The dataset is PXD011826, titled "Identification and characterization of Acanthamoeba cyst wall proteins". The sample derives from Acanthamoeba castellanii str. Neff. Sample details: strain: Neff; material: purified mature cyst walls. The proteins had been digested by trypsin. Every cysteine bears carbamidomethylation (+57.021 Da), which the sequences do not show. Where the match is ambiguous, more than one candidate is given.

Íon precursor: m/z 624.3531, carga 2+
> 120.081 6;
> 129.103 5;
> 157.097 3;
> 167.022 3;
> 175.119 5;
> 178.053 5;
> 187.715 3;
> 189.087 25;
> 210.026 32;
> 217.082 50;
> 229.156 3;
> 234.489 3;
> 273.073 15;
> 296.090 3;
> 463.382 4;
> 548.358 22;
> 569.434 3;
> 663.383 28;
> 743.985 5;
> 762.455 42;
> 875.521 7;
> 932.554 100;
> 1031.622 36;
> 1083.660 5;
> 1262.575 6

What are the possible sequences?
* SEVGLVDLLFR 0.99

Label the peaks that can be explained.
y1 (175.119); y4 (548.358); y5 (663.383); y6 (762.455); y7 (875.521); y8 (932.554); y9 (1031.622); b2 (217.082); a2 (189.087); VG-CO internal (129.103); VG internal (157.097); imm. F (120.081)

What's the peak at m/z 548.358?
The signal at m/z 548.358 corresponds to y4, namely the last 4 residues (LLFR), charge 1+.

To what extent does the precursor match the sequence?
Theoretical m/z = 624.3533, thus error = -0.4 ppm.